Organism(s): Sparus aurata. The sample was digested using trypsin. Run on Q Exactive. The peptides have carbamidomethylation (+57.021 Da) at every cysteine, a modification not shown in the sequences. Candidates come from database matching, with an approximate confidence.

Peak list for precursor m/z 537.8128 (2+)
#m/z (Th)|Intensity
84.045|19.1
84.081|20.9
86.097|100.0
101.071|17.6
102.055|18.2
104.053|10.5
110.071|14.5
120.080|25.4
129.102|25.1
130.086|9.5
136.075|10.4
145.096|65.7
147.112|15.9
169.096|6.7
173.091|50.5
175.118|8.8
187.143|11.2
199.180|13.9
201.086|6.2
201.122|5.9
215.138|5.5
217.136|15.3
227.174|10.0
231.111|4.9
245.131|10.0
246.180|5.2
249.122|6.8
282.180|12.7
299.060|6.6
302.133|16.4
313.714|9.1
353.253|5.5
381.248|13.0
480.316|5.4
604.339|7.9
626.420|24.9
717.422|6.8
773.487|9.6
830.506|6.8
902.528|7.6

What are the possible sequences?
TAEFPALVVK, near certain

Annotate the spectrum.
147.112 (y1), 246.180 (y2), 626.420 (y6), 313.714 (y6(2+)), 773.487 (y7), 902.528 (y8), 173.091 (b2), 302.133 (b3), 129.102 (y1-H2O), 130.086 (y1-NH3), 145.096 (a2), 169.096 (int. PA), 201.086 (int. AE), 282.180 (int. PAL), 381.248 (int. PALV), 480.316 (int. PALVV), 84.045 (Imm-E-H2O), 84.081 (Imm-K-NH3), 86.097 (Imm-L/I), 102.055 (Imm-E), 120.080 (Imm-F)

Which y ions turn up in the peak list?
y1, y2, y6, y7 and y8.

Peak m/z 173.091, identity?
m/z 173.091 = b2; the first 2 residues (TA), charge 1+.